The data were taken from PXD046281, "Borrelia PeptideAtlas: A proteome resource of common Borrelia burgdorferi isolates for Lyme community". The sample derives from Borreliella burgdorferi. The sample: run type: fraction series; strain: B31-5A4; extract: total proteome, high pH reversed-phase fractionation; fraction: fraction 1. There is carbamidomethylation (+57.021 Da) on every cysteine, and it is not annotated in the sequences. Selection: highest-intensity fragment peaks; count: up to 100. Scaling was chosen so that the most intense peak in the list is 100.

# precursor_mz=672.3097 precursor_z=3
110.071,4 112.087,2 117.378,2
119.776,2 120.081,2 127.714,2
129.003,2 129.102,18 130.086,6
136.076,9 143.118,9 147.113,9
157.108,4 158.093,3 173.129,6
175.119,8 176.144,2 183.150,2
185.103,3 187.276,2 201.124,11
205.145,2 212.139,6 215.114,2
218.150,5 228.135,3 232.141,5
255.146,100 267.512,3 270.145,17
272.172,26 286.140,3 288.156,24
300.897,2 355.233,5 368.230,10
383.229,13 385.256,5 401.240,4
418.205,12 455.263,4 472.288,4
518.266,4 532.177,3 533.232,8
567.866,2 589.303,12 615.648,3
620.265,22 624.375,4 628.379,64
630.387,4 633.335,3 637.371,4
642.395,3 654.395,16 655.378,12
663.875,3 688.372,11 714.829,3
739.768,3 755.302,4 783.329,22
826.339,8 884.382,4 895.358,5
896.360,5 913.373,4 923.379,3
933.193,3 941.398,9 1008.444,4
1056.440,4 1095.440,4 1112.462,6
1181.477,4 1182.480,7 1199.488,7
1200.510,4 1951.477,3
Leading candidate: M[Oxidation]KELAVQSGNGTYSDADRG
Estimated confidence: 99%
Elemental formula: C81H131N25O33S; Calculated monoisotopic mass: 2013.9062 Da; Precursor error: +0.5 ppm; Intensity explained: 25%; Backbone bonds with an ion: 12 of 18; Observed mass: 2013.907 Da; Order not fixed by the main ion series: M1-L4, G9-N10, A16-D17, R18-G19
Fragment ions: R-NH3 immonium (112.087) | Y immonium (136.076) | b2-CH4SO (212.139) | y2-NH3 (215.114) | y2 (232.141) | y4 (418.205) | b4 (518.266) | y5 (533.232) | b5 (589.303) | y6 (620.265) | b6-CH4SO (624.375) | b6 (688.372) | y7 (783.329) | y8 (884.382) | y9-H2O (923.379) | y9 (941.398) | y11-NH3 (1095.440) | y11 (1112.462) | y12-H2O (1181.477) | y12 (1199.488) | y12 M+1 (1200.510)